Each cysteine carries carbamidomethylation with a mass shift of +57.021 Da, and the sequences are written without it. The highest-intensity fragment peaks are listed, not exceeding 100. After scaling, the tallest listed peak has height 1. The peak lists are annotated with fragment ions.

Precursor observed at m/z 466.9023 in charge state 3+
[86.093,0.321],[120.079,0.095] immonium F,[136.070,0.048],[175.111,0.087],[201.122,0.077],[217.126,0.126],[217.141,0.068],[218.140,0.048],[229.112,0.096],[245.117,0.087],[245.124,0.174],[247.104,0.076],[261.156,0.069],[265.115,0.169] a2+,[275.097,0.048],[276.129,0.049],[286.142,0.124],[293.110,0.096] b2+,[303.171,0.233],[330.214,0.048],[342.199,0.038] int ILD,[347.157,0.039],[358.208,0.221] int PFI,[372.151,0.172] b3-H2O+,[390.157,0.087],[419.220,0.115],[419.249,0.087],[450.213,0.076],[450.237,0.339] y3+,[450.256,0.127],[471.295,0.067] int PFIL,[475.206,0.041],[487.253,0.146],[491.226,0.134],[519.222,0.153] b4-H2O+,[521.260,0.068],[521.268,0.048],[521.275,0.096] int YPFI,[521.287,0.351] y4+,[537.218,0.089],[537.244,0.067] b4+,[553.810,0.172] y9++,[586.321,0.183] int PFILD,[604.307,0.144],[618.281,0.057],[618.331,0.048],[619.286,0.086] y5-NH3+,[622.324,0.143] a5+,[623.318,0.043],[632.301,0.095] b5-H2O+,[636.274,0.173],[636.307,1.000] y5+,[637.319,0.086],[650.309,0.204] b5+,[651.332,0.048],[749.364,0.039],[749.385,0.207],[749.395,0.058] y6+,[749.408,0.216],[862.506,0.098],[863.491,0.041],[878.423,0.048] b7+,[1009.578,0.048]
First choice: EYPFILDAFQR (99%)
PTMs: none
Chemical formula: C67H95N15O18
Mass error: -9.2 ppm
Matched intensity: 49%
Backbone bonds with an ion: 6 of 10
Neutral mass: 1397.685 Da
Order taken from the database: E1-Y2, P3-F4, F9-R11

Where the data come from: Sample species: Homo sapiens. Sample details: strain: 585A1 induced pluripotent stem cell line; material: cells. Digest: trypsin. What were the spectra measured on? TripleTOF 5600.